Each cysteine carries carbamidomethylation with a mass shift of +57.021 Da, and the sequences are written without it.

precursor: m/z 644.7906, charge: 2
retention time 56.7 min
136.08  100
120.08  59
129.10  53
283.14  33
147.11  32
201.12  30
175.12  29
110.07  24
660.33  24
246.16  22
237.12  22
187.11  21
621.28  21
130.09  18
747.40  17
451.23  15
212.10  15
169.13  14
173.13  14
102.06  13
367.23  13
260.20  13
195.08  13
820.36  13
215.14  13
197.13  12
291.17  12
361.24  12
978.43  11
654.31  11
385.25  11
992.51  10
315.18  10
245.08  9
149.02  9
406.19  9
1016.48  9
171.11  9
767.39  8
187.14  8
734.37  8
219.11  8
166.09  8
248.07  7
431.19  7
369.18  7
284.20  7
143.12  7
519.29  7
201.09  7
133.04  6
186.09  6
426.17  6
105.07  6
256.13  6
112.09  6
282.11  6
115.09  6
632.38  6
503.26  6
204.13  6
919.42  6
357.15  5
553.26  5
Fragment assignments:
* 147.11 = y1
* 204.13 = y2
* 291.17 = y3
* 406.19 = y4
* 621.28 = y6
* 734.37 = y7
* 978.43 = y9
* 426.17 = b3
* 129.10 = y1-18
* 130.09 = y1-17
* 187.11 = y2-17
* 283.14 = a2
* 102.06 = imm E
* 120.08 = imm F
* 136.08 = imm Y
Proposed sequence: YFDEISQDSGK (99%)
Mods: none; Formula: C56H81N13O22; Share of listed intensity explained: 43%; Backbone bonds with an ion: 8 of 10; Precursor neutral mass: 1287.567 Da

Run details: In terms of species, the sample is from Schistosoma mansoni. Sample details: material: male posterior third (back end); time: adult, 45 days after mouse infection; sex: male. Digestion was done with trypsin.